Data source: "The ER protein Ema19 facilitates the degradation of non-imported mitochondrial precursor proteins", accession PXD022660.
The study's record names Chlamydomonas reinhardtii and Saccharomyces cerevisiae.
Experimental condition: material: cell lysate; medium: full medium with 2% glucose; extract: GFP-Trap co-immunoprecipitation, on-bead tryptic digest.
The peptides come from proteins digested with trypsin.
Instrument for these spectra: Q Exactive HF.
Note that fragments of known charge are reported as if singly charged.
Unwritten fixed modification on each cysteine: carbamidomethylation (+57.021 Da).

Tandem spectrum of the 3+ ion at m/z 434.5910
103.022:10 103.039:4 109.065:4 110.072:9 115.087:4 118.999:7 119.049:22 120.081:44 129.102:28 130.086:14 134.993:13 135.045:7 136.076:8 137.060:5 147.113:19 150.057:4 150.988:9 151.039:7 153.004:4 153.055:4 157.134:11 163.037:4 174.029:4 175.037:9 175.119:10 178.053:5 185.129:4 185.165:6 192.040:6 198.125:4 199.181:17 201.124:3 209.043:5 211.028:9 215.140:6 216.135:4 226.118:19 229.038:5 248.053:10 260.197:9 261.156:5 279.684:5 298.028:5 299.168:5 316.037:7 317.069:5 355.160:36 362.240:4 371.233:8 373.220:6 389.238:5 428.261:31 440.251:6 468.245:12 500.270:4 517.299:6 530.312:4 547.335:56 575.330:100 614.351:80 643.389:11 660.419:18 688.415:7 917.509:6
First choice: RLTGFLPQEIK (confident)
Modified residues: none; Calculated monoisotopic mass: 1300.7503 Da; Mass error: +0.7 ppm; Intensity explained: 62%; Cleavages seen: 7 of 10; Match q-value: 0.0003; Source protein: Glycogen phosphorylase (GPH1, P06738); Protein's organism: Saccharomyces cerevisiae; Precursor neutral mass: 1300.751 Da; Order not shown by the fragments: R1-G4
Peak annotations:
103.022 10 ?
103.039 4 ?
109.065 4 ?
110.072 9 ?
115.087 4 ?
118.999 7 ?
119.049 22 ?
120.081 44 Imm-F
129.102 28 y1-18
130.086 14 y1-17
134.993 13 ?
135.045 7 ?
136.076 8 ?
137.060 5 ?
147.113 19 y1
150.057 4 ?
150.988 9 ?
151.039 7 ?
153.004 4 ?
153.055 4 ?
157.134 11 ?
163.037 4 ?
174.029 4 ?
175.037 9 ?
175.119 10 ?
178.053 5 ?
185.129 4 ?
185.165 6 ?
192.040 6 ?
198.125 4 int(PQ-28)
199.181 17 ?
201.124 3 ?
209.043 5 ?
211.028 9 ?
215.140 6 int(LT)
216.135 4 ?
226.118 19 int(PQ)
229.038 5 ?
248.053 10 ?
260.197 9 y2
261.156 5 ?
279.684 5 ?
298.028 5 ?
299.168 5 y5-17^2
316.037 7 ?
317.069 5 ?
355.160 36 int(PQE)
362.240 4 ?
371.233 8 ?
373.220 6 ?
389.238 5 y3
428.261 31 b4
440.251 6 ?
468.245 12 int(LPQE)
500.270 4 y4-17
517.299 6 y4
530.312 4 ?
547.335 56 a5
575.330 100 b5
614.351 80 y5
643.389 11 ?
660.419 18 a6
688.415 7 b6
917.509 6 ?